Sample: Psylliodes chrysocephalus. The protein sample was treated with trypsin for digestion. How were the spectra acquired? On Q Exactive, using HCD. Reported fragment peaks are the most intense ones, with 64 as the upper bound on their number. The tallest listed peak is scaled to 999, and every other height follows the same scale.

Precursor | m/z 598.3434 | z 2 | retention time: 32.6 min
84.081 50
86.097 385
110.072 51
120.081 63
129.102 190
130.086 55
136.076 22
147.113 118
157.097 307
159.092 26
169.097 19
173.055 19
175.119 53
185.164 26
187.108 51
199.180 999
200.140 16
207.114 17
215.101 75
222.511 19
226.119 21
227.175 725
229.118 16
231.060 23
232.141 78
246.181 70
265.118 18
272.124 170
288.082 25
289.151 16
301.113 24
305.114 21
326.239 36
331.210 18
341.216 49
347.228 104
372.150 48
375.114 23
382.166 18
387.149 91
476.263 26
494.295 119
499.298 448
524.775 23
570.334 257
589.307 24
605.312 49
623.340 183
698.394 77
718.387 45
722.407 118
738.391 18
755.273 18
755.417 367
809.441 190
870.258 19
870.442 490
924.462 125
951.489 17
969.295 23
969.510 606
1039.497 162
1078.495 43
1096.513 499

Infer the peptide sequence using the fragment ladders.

The precursor ion (m/z 598.3434, charge 2+) has a neutral mass of 1194.672 Da.

y series, read from the C-terminus, starting from water plus a proton (19.018):
y1 175.119: +156.101 = R
y2 232.141: +57.022 = G
y3 331.210: +99.069 = V
y5 499.298: +168.088 = a gap that may be A + P (this step gives no order)
y6 570.334: +71.036 = A
y7 698.394: +128.060 = Q
y8 755.417: +57.023 = G
y9 870.442: +115.025 = D
y10 969.510: +99.068 = V
The last y ion falls 226.17 short of MH+, which corresponds to tentatively L/I + L/I

Result: <226.17>VDGQA<168.088>VGR, incomplete where a mass is shown.

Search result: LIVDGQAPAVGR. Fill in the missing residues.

LI accounts for the 226.17 gap (calc. 226.168).
PA accounts for the 168.088 gap (calc. 168.090).
Peptide mass: 1194.672 Da (calculated).

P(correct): 0.99
Peak labels:
m/z 175.119: y1
m/z 232.141: y2
m/z 331.210: y3
m/z 499.298: y5
m/z 570.334: y6
m/z 698.394: y7
m/z 755.417: y8
m/z 870.442: y9
m/z 969.510: y10
m/z 227.175: b2
m/z 738.391: y8-NH3
m/z 199.180: a2
m/z 169.097: int(AP)
m/z 173.055: int(DG)
m/z 187.108: int(VD-CO)
m/z 215.101: int(VD)
m/z 301.113: int(DGQ)
m/z 372.150: int(DGQA)
m/z 86.097: Imm-L/I
Apparently also in the isolation window: VGDDSVEFTVK (2+), giving y1 147.113, b2 157.097, y2 246.181, b3 272.124, y3 347.228, b4 387.149, y4 494.295, y5 623.340, y6 722.407, y7 809.441, y8 924.462, y9 1039.497, y10 1096.513